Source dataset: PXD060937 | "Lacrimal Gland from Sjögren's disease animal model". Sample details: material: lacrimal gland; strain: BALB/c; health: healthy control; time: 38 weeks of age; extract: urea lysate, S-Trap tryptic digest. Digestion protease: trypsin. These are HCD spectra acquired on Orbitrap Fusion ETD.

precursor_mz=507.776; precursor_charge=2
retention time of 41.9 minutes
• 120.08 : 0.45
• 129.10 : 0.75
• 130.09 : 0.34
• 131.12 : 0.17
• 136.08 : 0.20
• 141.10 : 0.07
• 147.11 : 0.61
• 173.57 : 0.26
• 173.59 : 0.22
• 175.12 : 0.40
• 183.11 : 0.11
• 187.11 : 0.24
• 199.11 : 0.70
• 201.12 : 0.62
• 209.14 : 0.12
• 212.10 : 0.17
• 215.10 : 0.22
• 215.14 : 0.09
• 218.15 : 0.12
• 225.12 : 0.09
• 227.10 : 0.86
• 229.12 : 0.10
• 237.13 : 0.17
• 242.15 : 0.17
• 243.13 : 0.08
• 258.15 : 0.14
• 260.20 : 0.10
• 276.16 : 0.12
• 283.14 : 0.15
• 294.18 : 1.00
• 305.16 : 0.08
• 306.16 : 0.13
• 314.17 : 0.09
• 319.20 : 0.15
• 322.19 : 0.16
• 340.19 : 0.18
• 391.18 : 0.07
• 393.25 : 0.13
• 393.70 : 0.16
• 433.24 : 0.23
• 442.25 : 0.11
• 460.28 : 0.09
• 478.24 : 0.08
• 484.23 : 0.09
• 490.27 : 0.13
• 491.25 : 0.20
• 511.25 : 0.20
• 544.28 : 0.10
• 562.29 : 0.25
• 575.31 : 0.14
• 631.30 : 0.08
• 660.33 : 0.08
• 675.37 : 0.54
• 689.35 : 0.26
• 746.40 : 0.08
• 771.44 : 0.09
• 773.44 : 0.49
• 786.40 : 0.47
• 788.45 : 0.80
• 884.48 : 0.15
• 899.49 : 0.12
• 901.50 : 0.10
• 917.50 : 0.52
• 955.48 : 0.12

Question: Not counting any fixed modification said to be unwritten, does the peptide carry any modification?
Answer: No, there is none to report.

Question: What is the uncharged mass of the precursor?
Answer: Subtract 1.00728 from the m/z and multiply the result by 2: 1013.537 Da.

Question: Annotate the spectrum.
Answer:
* 147.11 = y1 +K
* 218.15 = y2 +A
* 319.20 = y3 +T
* 433.24 = y4 +N
* 562.29 = y5 +E
* 675.37 = y6 +L
* 788.45 = y7 +I
* 917.50 = y8 +E
* 227.10 = b2 +PE
* 340.19 = b3 +I
* 129.10 = y1-H2O
* 130.09 = y1-NH3
* 201.12 = y2-NH3
* 544.28 = y5-H2O
* 899.49 = y8-H2O
* 199.11 = a2
* 215.14 = int EI-CO
* 225.12 = int EI-H2O
* 243.13 = int EI

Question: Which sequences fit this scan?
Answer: PEILENTAK [0.99]